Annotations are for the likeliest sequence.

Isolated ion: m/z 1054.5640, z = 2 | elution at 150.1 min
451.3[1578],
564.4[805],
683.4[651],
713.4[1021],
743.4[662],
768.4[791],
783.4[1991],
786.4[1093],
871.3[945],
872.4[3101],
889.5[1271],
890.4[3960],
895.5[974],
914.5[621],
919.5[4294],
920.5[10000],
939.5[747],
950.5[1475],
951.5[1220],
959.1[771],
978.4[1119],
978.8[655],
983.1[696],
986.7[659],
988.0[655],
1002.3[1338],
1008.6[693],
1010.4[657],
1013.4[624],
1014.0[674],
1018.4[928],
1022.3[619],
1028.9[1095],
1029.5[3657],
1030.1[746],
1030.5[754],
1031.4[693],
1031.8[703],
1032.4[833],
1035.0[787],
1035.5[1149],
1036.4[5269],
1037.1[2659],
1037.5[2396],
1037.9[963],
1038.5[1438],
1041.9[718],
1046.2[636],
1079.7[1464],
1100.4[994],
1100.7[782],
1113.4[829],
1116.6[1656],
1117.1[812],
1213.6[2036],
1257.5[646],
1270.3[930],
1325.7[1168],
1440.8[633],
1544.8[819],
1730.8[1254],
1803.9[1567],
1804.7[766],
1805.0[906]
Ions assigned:
m/z 451.3: y(1)
m/z 564.4: y(2)
m/z 895.5: y(5)
m/z 1008.6: y(6)
m/z 1079.7: y(7)
m/z 1325.7: y(9)
m/z 1440.8: y(10)
m/z 783.4: b(4)
m/z 914.5: b(5)
m/z 1029.5: b(6)
m/z 1100.4: b(7)
m/z 1213.6: b(8)
m/z 1544.8: b(11)
m/z 768.4: y(11)-H2O^2
Leading candidate: [iTRAQ8plex]-SYLN[Deamidated]MDAIMEAIK[iTRAQ8plex]
Estimated probability: 0.98
PTMs: an iTRAQ 8-plex tag on the N-terminus, deamidation on N4 and an iTRAQ 8-plex tag on K13 | Theoretical neutral mass: 2107.1155 Da | Mass error: -1.0 ppm | Intensity explained: 20% | Bond coverage: 8 of 12 | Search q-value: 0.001 | Protein match: Propionyl-CoA carboxylase alpha chain, mitochondrial (PCCA, P05165) | Protein positions: 120-132 | Species: Homo sapiens | Order taken from the database: S1-L3, M9-A11

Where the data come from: Taxonomy: Homo sapiens. Experimental condition: material: brain frontal lobe extract; clinical group: non-dementia postmortem; extract: streptavidin affinity capture eluate with biotinylated somatostatin peptide baits; mixed baits: SST28, SST14, SST14Δ7–10 control. Enzyme: trypsin. Peptides were fragmented with CID and the spectra were recorded on Orbitrap Fusion ETD. The fragment scans are low resolution (about ±0.5 m/z).